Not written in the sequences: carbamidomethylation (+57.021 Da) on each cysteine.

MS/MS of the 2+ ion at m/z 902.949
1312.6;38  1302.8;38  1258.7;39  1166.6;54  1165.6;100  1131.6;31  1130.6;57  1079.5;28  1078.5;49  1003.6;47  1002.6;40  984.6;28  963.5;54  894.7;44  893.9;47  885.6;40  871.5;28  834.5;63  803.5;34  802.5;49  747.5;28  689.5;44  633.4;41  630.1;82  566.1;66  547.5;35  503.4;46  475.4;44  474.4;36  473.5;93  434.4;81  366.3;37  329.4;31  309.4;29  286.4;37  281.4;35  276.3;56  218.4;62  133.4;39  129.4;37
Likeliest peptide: GGGHGHGEISLQQISEAK
Estimated confidence: 0.99
PTMs: none
Theoretical neutral mass: 1803.8864 Da
Taxon: Exaiptasia diaphana
Observed mass: 1803.883 Da
Annotation:
218.4 → y2
434.4 → y4
547.5 → y5
1003.6 → y9
1302.8 → y12
309.4 → b4
366.3 → b5
503.4 → b6
689.5 → b8
802.5 → b9
1002.6 → b11
1130.6 → b12
566.1 → b12 2+
1258.7 → b13
630.1 → b13 2+
871.5 → b10-H2O
984.6 → b11-H2O
893.9 → precursor-H2O 2+
1131.6 → b12 M+1

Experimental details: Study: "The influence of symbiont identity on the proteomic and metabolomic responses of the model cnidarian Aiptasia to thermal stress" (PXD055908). organism=Exaiptasia diaphana. Host fraction separated from symbionts by centrifugation, freeze-dried; proteins from metabolite-extraction pellet by filter-aided prep (SDC, reduction, alkylation, trypsin), C18 desalting; nanoLC C18 gradient, Orbitrap Fusion Lumos DDA top-20 HCD, ion-trap MS2. enzyme=trypsin. The instrument in this experiment was Orbitrap Fusion Lumos; ions were fragmented by HCD. MS2 resolution: low (0.5 m/z tolerance).